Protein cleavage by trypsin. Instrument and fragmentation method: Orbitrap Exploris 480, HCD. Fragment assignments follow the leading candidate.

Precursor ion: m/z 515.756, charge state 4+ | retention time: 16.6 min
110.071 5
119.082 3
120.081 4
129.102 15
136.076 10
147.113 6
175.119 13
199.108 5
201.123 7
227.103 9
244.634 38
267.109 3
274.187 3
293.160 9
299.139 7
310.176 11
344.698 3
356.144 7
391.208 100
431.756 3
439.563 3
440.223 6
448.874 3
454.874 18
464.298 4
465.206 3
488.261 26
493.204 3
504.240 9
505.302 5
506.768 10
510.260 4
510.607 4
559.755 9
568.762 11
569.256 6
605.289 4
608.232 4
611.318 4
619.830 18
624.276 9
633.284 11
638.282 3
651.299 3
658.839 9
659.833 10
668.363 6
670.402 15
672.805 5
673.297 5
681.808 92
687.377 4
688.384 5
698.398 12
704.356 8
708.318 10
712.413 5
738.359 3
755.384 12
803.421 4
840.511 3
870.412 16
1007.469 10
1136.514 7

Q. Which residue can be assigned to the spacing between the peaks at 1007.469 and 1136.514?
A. A difference of 129.045 is observed; it matches glutamate (E), residue mass 129.043.

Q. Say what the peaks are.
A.
175.119: y1 +R
755.384: y6
870.412: y7 +D
1007.469: y8 +H
504.240: y8^2+
1136.514: y9 +E
568.762: y9^2+
633.284: y10^2+ +E
681.808: y11^2+ +P
454.874: y11^3+
391.208: b3 +RYA
488.261: b4 +P
244.634: b4^2+
293.160: b5^2+ +P
698.398: b6 +I
559.755: y9-18^2+
624.276: y10-18^2+
672.805: y11-18^2+
673.297: y11-17^2+
670.402: a6
199.108: int. PE-28
227.103: int. PE
267.109: int. EH
356.144: int. PEE
493.204: int. PEEH
608.232: int. PEEHD
110.071: immonium H
136.076: immonium Y

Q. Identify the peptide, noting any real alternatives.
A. RYAPPIPEEHDSYCVKR (confidence 0.99)
Further peaks fit a co-eluting peptide: RPPIFTKGPEDYK, charge 3, m/z 516.61; its peaks: y1 147.113, y2 310.176, b4 464.298, y5 651.299, y6 708.318, b6 712.413, b7 840.511